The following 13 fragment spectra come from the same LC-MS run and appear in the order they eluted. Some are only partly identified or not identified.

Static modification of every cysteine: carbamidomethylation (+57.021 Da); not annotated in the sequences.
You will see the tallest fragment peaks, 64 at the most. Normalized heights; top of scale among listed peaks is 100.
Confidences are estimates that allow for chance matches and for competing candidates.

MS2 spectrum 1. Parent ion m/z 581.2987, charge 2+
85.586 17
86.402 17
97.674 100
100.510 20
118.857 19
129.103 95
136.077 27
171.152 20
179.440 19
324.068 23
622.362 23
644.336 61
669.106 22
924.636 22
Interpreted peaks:
ion	m/z
b_5	644.336
Best match: KCRQAQQSR (tentative)

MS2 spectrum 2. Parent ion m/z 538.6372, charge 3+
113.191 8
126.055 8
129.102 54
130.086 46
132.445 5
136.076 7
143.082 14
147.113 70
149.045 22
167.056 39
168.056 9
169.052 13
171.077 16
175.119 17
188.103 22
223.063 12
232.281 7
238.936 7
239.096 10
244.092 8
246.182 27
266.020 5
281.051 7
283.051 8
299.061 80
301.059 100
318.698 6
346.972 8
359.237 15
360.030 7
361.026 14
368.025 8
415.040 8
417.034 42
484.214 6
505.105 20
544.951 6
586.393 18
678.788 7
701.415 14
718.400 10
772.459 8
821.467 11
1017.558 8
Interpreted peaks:
ion	m/z
y_1-H2O	129.102
y_1-NH3	130.086
y_1	147.113
a_2	188.103
internal ADG	244.092
y_2	246.182
y_6	586.393
y_7	701.415
y_8	772.459
y_11	1017.558
Best match: NTKRPTGSADGAVLVK (good)
Modified residues: none | Mass error: +0.1 ppm | Backbone bonds with an ion: 6 of 15 | Organism: Leishmania tarentolae

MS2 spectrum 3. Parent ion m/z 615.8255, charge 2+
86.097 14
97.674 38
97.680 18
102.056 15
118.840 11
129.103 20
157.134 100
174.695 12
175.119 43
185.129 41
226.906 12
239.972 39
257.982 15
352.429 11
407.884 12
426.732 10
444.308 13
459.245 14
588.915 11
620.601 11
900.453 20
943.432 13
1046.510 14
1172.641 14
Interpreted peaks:
ion	m/z
immonium L/I	86.097
immonium E	102.056
a_2	157.134
y_1	175.119
b_2	185.129
y_3	444.308
y_7^2	459.245
y_7-NH3	900.453
b_8	943.432
y_8	1046.510
Best match: AIESEQERLR (good)
Modified residues: none | Mass error: +0.0 ppm | Backbone bonds with an ion: 5 of 9 | Organism: Leishmania tarentolae

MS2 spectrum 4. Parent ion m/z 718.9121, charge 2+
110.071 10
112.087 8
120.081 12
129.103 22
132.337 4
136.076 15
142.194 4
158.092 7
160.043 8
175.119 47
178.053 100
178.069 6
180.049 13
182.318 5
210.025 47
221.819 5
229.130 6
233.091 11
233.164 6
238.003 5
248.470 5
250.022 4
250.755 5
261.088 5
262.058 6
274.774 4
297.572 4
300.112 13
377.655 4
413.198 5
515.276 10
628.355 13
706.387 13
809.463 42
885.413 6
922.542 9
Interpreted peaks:
ion	m/z
immonium R-NH3	112.087
y_1-NH3	158.092
y_1	175.119
y_2-NH3	229.130
b_4	515.276
b_5	628.355
y_9	809.463
y_10	922.542
Best match: VVCRLPPGVAAAAR (tentative)

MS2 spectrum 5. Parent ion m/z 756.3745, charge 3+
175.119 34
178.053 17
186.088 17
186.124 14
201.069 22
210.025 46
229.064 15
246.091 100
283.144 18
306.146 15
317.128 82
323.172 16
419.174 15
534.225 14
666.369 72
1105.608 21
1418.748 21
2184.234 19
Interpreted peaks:
ion	m/z
y_1	175.119
internal NA	186.088
b_2-NH3	229.064
b_2	246.091
internal FTG	306.146
b_3	317.128
internal PPQ	323.172
y_5	666.369
y_9	1105.608
Best match: MNAFTGMPPQSPTQIPHKER (good)
Modified residues: none | Mass error: +1.3 ppm | Backbone bonds with an ion: 5 of 19 | Organism: Leishmania tarentolae

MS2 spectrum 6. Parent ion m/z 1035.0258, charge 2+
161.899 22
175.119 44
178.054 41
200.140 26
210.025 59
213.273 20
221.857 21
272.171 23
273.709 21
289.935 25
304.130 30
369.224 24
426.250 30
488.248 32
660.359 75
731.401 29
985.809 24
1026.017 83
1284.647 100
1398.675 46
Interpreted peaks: none
Best match: unidentified

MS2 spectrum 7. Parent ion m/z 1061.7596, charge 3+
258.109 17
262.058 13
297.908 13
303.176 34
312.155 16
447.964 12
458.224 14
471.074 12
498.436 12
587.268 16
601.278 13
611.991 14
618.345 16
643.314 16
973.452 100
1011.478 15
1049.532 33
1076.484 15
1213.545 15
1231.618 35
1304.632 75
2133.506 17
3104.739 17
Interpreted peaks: none
Best match: no peptide assigned

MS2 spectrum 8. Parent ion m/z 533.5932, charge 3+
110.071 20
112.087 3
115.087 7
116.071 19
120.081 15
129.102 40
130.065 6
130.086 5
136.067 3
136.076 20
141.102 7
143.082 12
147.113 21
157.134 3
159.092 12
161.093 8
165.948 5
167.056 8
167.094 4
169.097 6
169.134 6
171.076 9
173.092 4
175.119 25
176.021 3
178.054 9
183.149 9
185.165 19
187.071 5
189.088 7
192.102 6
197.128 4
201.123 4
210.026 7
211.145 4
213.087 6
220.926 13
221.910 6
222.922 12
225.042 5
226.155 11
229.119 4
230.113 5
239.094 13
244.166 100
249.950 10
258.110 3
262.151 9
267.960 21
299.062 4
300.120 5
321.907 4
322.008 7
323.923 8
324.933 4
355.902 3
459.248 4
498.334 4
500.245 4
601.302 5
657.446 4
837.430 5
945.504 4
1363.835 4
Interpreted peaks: none
Best match: no confident match

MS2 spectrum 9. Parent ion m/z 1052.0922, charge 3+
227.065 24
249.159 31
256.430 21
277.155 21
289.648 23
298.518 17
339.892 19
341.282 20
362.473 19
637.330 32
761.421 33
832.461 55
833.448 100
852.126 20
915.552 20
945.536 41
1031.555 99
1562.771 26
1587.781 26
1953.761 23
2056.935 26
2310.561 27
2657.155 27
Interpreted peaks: none
Best match: none found

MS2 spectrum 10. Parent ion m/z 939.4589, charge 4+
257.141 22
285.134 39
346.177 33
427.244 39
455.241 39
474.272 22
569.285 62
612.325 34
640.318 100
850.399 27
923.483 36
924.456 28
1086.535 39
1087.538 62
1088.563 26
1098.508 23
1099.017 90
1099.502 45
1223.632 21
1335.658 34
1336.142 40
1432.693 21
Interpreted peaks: none
Best match: unidentified

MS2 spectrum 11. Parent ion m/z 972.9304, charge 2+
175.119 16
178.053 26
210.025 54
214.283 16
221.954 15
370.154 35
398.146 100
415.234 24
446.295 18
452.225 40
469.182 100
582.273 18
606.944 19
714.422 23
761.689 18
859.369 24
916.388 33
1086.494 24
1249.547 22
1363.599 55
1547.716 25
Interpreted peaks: none
Best match: no confident match

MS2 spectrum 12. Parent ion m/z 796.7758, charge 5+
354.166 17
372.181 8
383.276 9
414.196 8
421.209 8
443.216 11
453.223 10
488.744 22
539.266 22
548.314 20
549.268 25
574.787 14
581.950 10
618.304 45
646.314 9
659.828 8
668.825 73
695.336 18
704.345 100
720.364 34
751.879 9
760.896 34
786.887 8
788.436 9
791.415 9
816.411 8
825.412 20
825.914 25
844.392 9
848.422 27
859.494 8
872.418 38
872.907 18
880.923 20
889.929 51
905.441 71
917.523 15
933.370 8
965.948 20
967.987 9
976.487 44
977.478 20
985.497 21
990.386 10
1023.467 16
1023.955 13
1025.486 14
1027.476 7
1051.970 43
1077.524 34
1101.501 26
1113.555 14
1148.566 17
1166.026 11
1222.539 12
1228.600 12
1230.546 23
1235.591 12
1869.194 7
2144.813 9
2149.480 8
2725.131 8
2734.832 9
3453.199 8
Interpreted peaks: none
Best match: none found

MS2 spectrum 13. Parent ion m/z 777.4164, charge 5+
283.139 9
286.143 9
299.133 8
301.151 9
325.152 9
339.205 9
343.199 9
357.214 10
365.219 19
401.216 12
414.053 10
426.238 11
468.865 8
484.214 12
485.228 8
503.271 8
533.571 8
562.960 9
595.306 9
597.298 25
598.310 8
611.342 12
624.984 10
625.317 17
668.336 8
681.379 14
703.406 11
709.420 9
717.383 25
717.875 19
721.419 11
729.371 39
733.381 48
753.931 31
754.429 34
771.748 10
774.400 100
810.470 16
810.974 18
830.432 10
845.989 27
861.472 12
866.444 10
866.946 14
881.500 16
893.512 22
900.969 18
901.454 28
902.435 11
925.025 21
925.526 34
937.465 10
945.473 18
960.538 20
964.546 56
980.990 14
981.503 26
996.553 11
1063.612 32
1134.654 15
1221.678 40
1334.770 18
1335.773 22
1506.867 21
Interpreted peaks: none
Best match: no peptide assigned

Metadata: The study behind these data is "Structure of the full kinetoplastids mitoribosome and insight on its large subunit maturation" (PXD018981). The study covers Leishmania tarentolae and Trypanosoma cruzi cruzi. Protease for the digest: trypsin. MS2 spectra: HCD, acquired on Q Exactive.